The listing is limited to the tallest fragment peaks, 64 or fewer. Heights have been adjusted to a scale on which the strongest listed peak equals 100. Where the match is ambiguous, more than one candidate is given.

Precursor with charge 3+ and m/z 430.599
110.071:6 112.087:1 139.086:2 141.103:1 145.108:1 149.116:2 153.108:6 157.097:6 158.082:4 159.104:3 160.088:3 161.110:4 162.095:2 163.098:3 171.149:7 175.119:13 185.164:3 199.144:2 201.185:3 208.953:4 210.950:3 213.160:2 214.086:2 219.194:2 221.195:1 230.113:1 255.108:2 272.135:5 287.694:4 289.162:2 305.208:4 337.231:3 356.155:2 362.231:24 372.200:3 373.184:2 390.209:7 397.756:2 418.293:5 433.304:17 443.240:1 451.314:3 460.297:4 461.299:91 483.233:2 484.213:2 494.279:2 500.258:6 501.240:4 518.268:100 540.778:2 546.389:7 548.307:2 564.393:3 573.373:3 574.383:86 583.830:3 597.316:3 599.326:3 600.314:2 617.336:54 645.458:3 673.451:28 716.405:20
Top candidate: [iTRAQ8plex]-GVIVVGATNR, 99%
Modifications: an iTRAQ 8-plex tag on the N-terminus | Chemical formula: C49[13C]7H100N17[15N]O16 | Calculated mass: 1288.7770 Da | Bonds covered: 8 of 9 | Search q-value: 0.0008 | Protein: ATP-dependent zinc metalloprotease FtsH (ftsH, A0A6B9XNC3) | Species: Phaeodactylum tricornutum | Observed mass: 1288.775 Da
Peak assignments: 175.12 y(1) | 289.16 y(2) | 390.21 y(3) | 518.27 y(5) | 617.34 y(6) | 716.41 y(7) | 362.23 b(1) | 461.30 b(2) | 574.38 b(3) | 673.45 b(4) | 272.14 y(2)-NH3 | 372.20 y(3)-H2O | 373.18 y(3)-NH3 | 443.24 y(4)-H2O | 500.26 y(5)-H2O | 501.24 y(5)-NH3 | 599.33 y(6)-H2O | 600.31 y(6)-NH3 | 433.30 a(2) | 546.39 a(3) | 645.46 a(4) | 157.10 internal-VG | 171.15 internal-VV-CO | 185.16 internal-VI-CO | 199.14 internal-VV | 213.16 internal-VI | 230.11 internal-GAT | 112.09 immonium R-NH3

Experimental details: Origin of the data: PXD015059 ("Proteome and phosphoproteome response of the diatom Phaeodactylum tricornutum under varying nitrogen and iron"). organism=Phaeodactylum tricornutum. Recorded for this sample: material: cells. The proteins underwent trypsin digestion. Mass spectrometer: LTQ Orbitrap Velos.